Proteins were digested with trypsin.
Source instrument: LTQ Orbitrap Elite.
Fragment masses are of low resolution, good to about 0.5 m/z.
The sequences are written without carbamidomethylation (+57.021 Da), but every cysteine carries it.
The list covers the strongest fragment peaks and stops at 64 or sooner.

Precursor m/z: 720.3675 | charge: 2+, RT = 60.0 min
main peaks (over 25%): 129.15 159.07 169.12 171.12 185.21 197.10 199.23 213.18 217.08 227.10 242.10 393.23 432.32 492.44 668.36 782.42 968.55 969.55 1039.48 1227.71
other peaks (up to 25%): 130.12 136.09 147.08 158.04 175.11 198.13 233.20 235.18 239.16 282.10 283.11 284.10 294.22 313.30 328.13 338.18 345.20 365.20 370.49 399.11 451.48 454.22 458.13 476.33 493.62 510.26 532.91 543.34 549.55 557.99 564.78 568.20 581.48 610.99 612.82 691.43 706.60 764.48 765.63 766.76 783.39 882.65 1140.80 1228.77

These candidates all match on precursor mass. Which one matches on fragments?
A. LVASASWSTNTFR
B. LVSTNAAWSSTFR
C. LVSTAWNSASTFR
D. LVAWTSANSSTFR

LVSTAWNSASTFR, labeled C. The b and y ion matches total 4 for A, 7 for B, 10 for C and 6 for D.

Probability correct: 99%
Explained peaks: [(158.04, "y1-NH3"), (159.07, "imm(W)"), (175.11, "y1"), (185.21, "a2"), (213.18, "b2"), (282.10, "b3-H2O"), (454.22, "b5-H2O"), (510.26, "y4"), (581.48, "y5"), (668.36, "y6"), (764.48, "y7-H2O"), (782.42, "y7"), (783.39, "y7 13C"), (968.55, "y8"), (969.55, "y8 13C"), (1039.48, "y9"), (1140.80, "y10"), (1227.71, "y11"), (1228.77, "y11 13C")]